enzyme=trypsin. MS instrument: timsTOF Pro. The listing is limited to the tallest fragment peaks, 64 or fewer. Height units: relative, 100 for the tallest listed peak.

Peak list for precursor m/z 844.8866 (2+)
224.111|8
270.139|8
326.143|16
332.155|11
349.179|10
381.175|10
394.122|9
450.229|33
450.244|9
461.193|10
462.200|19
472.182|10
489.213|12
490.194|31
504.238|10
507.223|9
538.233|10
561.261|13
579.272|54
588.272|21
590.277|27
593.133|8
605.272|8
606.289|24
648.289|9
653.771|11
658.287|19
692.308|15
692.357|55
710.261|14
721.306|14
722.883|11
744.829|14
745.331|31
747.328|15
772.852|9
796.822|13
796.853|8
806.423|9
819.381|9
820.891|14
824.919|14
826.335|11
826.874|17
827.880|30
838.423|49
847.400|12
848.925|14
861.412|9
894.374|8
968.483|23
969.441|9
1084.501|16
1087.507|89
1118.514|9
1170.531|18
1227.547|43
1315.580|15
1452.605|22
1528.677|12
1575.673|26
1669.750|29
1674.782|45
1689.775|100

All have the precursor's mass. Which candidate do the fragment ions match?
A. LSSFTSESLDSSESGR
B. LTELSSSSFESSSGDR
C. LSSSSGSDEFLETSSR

C: LSSSSGSDEFLETSSR. Ion types: b and y; matched: 2 for A, 1 for B and 10 for C.

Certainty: very high, 99%
Peak identities: 332.155 is y3-NH3; 349.179 is y3; 450.229 is y4; 561.261 is y5-H2O; 579.272 is y5; 588.272 is b7-H2O; 605.272 is y11-H2O++; 692.308 is y13-H2O++; 692.357 is y6; 721.306 is b8; 744.829 is y14++; 968.483 is y8; 1170.531 is y10; 1227.547 is y11; 1575.673 is y15